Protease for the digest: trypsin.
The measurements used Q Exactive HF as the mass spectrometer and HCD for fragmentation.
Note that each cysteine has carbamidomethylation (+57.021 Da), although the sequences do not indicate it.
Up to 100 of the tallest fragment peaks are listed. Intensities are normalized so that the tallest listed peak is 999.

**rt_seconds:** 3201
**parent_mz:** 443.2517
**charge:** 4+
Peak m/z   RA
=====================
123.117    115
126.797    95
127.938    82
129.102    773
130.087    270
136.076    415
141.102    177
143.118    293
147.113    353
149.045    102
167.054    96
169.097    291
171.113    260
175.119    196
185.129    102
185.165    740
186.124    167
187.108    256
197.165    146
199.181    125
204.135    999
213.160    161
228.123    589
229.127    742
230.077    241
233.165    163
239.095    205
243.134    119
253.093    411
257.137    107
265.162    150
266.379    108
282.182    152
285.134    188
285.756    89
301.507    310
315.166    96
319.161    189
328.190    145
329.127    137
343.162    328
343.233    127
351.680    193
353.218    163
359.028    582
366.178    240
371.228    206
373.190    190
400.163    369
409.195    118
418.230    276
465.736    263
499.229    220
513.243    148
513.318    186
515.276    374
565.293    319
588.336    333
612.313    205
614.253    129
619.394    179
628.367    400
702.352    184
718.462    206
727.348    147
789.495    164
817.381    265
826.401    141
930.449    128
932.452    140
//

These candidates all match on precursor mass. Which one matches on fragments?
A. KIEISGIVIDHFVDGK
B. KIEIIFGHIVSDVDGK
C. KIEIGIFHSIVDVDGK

A. Matched b and y ions: 13 for A, 5 for B and 5 for C.

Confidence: very strong
Fragment annotation: y1 at 147.11, y2 at 204.14, y3 at 319.16, y4 at 418.23, y5 at 565.29, y6 at 702.35, y6^2 at 351.68, y7 at 817.38, y7^2 at 409.20, y8^2 at 465.74, y9^2 at 515.28, b3 at 371.23, b6 at 628.37, y1-H2O at 129.10, y1-NH3 at 130.09, y2-H2O at 186.12, y2-NH3 at 187.11, y6-NH3^2 at 343.16, b3-H2O at 353.22, a3 at 343.23, int IDH at 366.18, int DHF at 400.16, int DHFV at 499.23, int IDHF at 513.24